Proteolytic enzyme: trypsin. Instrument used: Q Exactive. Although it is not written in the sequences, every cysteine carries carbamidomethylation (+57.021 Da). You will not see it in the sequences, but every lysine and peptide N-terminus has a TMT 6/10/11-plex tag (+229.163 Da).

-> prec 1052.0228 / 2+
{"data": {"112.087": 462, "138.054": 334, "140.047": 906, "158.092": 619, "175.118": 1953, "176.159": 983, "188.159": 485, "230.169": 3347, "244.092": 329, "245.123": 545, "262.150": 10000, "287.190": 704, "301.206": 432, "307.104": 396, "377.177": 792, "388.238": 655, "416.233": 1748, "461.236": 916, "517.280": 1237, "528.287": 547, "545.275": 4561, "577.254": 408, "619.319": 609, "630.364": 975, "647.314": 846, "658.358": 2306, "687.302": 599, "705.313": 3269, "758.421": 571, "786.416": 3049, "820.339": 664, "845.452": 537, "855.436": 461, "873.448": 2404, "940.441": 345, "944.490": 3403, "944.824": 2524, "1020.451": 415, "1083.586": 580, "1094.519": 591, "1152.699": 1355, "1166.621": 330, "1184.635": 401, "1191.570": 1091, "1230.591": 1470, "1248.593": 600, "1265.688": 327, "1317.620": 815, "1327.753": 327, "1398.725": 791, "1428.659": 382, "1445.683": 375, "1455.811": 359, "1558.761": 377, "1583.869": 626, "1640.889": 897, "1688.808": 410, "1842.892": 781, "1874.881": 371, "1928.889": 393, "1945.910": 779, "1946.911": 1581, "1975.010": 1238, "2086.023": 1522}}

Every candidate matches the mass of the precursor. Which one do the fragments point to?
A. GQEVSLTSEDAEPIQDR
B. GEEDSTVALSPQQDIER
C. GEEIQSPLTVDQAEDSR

C
Matched b and y ions: 3 for A, 5 for B and 20 for C.

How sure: confident, 99%
What each peak is: 112.087 [imm. R-NH3] | 158.092 [y1-NH3] | 175.118 [y1] | 230.169 [whole tag] | 244.092 [internal DQ] | 245.123 [y2-NH3] | 262.150 [y2] | 287.190 [b1] | 377.177 [y3] | 388.238 [a2] | 416.233 [b2] | 517.280 [a3] | 545.275 [b3] | 577.254 [y5] | 630.364 [a4] | 658.358 [b4] | 687.302 [y6-H2O] | 705.313 [y6] | 758.421 [a5] | 786.416 [b5] | 820.339 [y7] | 845.452 [a6] | 855.436 [b6-H2O] | 873.448 [b6] | 1020.451 [y9] | 1083.586 [b8] | 1166.621 [b9-H2O] | 1184.635 [b9] | 1230.591 [y11] | 1265.688 [b10-H2O] | 1317.620 [y12] | 1398.725 [b11] | 1428.659 [y13-NH3] | 1445.683 [y13] | 1558.761 [y14]